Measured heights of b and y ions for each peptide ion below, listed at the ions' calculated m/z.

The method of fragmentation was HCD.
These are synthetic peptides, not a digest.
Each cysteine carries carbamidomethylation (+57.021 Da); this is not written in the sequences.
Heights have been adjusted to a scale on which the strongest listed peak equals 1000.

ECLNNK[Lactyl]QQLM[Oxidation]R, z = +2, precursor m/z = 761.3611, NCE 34
175.119|1000 [y1]
691.356|480 [y5]
563.297|336 [y4]
1119.557|291 [y8]
322.154|254 [y2]
1005.515|240 [y7]
891.472|203 [y6]
435.238|200 [y3]
1232.642|146 [y9]

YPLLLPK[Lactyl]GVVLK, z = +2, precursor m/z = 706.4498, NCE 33
812.524|1000 [y7]
925.608|391 [y8]
261.123|324 [b2]
1038.692|321 [y9]
1151.776|238 [y10]
374.207|237 [b3]
147.113|201 [y1]
487.292|192 [b4]
897.544|138 [b7]
260.197|85 [y2]
515.355|82 [y5]
406.766|60 [y7++]
600.376|56 [b5]
1053.634|45 [b9]
359.265|43 [y3]

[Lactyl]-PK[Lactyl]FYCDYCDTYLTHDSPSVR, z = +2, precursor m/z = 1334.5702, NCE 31
370.197|1000 [b2]
517.266|384 [b3]
545.304|345 [y5]
797.390|254 [y7]
898.438|200 [y8]
660.331|199 [y6]
458.272|182 [y4]
680.329|178 [b4]
175.119|165 [y1]
1011.522|158 [y9]
1275.633|70 [y11]
170.081|60 [b1]
1174.585|51 [y10]
274.187|20 [y2]
1390.660|18 [y12]
361.219|17 [y3]
638.320|8 [y11++]
775.849|2 [y13++]
1247.514|1 [b19++]

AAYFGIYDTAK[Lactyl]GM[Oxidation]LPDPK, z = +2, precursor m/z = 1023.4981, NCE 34
244.166|1000 [y2]
306.145|468 [b3]
456.245|455 [y4]
147.113|306 [y1]
773.386|258 [y7]
1423.677|253 [y12]
1260.614|231 [y11]
510.235|209 [b5]
569.329|150 [y5]
1145.587|146 [y10]
712.342|87 [y12++]

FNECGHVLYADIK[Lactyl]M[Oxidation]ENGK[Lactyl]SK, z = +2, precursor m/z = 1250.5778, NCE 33
491.282|1000 [y4]
605.325|834 [y5]
234.145|727 [y2]
881.403|631 [y7]
434.261|505 [y3]
734.368|494 [y6]
1081.519|400 [y8]
262.119|368 [b2]